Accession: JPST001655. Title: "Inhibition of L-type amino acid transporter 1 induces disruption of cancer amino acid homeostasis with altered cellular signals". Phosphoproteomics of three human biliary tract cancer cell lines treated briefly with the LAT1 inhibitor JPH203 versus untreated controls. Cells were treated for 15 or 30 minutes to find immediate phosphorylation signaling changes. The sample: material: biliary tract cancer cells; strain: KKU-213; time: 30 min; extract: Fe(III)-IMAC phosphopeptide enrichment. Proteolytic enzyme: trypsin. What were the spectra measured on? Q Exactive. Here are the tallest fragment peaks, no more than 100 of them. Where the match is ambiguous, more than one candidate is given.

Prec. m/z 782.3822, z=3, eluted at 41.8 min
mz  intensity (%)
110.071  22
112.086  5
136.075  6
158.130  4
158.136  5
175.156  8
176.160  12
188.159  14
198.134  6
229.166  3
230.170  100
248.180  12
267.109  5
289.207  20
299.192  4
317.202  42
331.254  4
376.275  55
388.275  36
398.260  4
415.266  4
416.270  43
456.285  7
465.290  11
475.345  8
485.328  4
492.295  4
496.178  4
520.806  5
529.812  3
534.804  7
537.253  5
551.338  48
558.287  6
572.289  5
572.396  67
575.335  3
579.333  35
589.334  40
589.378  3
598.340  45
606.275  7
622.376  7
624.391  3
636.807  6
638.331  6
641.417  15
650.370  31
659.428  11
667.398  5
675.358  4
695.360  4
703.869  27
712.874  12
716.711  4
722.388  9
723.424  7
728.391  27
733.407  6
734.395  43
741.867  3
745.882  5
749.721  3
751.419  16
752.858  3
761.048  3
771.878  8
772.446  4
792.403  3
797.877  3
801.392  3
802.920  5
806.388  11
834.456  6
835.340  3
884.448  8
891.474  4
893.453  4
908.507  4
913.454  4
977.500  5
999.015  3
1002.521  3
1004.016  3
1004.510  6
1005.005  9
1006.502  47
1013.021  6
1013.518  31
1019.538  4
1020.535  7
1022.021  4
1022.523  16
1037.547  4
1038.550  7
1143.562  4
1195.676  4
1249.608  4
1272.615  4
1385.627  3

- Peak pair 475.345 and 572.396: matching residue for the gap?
  The two peaks differ by 97.051; this matches proline (P), residue mass 97.053.

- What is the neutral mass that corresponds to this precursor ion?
  The m/z less the proton mass (1.00728), all multiplied by 3, is 2344.125 Da.

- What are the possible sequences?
  [+229.1629]-SVYATM[+15.9949]GDHENRS[+79.9663]PVK[+229.1629]
Certainty: 0.99

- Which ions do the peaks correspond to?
  immonium H (110.071); immonium R-NH3 (112.086); immonium Y (136.075); intact tag (230.170); internal-HE (267.109); a1 (289.207); b1 (317.202); y1 (376.275); a2 (388.275); b2-H2O (398.260); b2 (416.270); y6-H3PO4(2+) (456.285); y2 (475.345); internal-DHEN (496.178); y7-H3PO4(2+) (520.806); internal-HENR (537.253); a3 (551.338); y3 (572.396); b3 (579.333); y8-H3PO4(2+) (589.334); a4 (622.376); y4-H3PO4 (641.417); b4 (650.370); y10-H3PO4(2+) (675.358); a5 (723.424); b5-H2O (733.407); precursor-H3PO4(3+) (749.721); b5 (751.419); precursor-CH4SO(3+) (761.048); b6-CH4SO (834.456); b7-CH4SO (891.474); b8-CH4SO (1006.502); b9-CH4SO (1143.562)

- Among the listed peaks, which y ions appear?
  y1, y2 and y3.

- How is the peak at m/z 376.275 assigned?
  The peak at m/z 376.275 is y1: the last residue (K), charge 1+.

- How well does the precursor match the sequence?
  Taking 782.3836 as the calculated m/z, the error equals -1.7 ppm.